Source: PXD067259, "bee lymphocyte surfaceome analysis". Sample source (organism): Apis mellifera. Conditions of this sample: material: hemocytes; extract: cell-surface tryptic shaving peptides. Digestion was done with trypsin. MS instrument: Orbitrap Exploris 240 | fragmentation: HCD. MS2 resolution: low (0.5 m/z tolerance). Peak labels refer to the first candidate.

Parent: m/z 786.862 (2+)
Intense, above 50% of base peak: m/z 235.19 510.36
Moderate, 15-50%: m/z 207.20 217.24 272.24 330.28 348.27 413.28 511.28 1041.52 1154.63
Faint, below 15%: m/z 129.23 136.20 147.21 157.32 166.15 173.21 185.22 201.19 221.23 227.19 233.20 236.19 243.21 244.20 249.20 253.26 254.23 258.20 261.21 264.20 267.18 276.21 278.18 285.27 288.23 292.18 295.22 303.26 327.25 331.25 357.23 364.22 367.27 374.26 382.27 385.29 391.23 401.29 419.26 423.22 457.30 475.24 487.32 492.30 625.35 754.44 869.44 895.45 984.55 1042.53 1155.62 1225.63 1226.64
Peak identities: y1+ +K (147.21), y2+ +E (276.21), y3+ +H (413.28), y4+ +P (510.36), y5+ +D (625.35), y6+ +E (754.44), y7+ +D (869.44), y8+ +D (984.55), y9+ +G (1041.52), y10+ +L (1154.63), y11+ +A (1225.63), b2+ +FS (235.19), b3+ +L (348.27), b4+ +A (419.26), y1-H2O+ (129.23), y2-H2O+ (258.20), y4-H2O+ (492.30), b2-H2O+ (217.24), b3-H2O+ (330.28), b4-H2O+ (401.29), a2+ (207.20), a4+ (391.23), y4+ isotope (511.28), y9+ isotope (1042.53), y10+ isotope (1155.62), y11+ isotope (1226.64)
Top candidate: FSLALGDDEDPHEK
Confidence: very strong
Runners-up: nothing close
Mods: none
Elemental formula: C68H101N17O26
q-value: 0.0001
Protein match: Plasminogen activator inhibitor 1 RNA-binding protein isoform X1 (409410, A0A7M7R632)
Location: 13-26
Observed mass: 1571.709 Da
Stretches of unproven order: F1-S2